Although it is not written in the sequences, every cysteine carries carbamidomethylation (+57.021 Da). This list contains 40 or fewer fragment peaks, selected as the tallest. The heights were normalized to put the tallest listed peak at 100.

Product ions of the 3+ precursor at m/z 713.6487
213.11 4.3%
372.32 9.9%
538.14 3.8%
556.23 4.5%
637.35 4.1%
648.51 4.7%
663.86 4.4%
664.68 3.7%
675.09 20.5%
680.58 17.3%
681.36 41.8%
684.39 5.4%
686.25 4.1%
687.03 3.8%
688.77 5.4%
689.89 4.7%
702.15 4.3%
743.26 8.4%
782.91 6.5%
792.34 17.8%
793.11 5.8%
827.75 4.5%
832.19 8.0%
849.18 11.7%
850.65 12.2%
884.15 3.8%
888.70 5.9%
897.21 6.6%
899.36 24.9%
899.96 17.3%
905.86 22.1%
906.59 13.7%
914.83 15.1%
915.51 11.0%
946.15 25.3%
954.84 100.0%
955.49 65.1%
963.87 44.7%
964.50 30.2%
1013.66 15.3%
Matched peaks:
  372.32 y3
  792.34 y13++
  849.18 y14++
  899.36 y15++
  963.87 y16++
  1013.66 y17++
  213.11 b2
  556.23 b5
  827.75 b14++
  686.25 y12-H3PO4++
  743.26 y13-H3PO4++
  850.65 y15-H3PO4++
  914.83 y16-H3PO4++
  954.84 y16-H2O++
  681.36 precursor-H3PO4+++
Peptide call: IVETINS[+79.9663]DS[+79.9663]DSEFGIPKK (60%) / IVETINS[+79.9663]DSDS[+79.9663]EFGIPKK (25%) / IVETINSDS[+79.9663]DS[+79.9663]EFGIPKK (10%)
Positional isomers that this scan does not fully resolve.
Neutral mass: 2137.924 Da

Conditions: The sample was sourced from Mus musculus. Sample details: material: secondary neurospheres (neural stem cells). Digestion enzyme: trypsin. MS instrument: LTQ Orbitrap. Fragment masses are of low resolution, good to about 0.5 m/z.